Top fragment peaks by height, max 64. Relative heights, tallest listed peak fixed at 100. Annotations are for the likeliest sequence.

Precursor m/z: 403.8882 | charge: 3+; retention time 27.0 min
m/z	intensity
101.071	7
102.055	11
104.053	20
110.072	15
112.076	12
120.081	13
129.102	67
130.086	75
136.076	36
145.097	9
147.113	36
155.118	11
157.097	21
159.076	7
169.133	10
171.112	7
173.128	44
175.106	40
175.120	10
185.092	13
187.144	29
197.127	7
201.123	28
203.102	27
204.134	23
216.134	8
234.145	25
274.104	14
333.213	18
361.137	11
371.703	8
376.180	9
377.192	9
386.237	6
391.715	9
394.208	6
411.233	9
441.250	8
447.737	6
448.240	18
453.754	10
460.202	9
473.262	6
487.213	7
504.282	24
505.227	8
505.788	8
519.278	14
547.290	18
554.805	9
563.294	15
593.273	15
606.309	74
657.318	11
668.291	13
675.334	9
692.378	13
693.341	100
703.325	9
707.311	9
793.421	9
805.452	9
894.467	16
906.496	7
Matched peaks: {"175.106": "a2", "175.120": "y1", "185.092": "b2-18", "203.102": "b2", "386.237": "b7^2", "447.737": "y7^2", "504.282": "y8^2", "554.805": "y9^2", "894.467": "y7"}
Potential peptides:
  TTLIVKDC[Trioxidation]IR (confidence 35%)
  LFSGVLMDLSK (confidence 10%)
Different peptides fit this precursor.
Observed mass: 1208.643 Da

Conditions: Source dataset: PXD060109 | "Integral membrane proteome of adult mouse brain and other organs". The sample was taken from Mus musculus. Sample conditions: genotype: wild type; material: forebrain; extract: integral membrane fraction (carbonate-extracted); time: adult. The sample was digested using trypsin.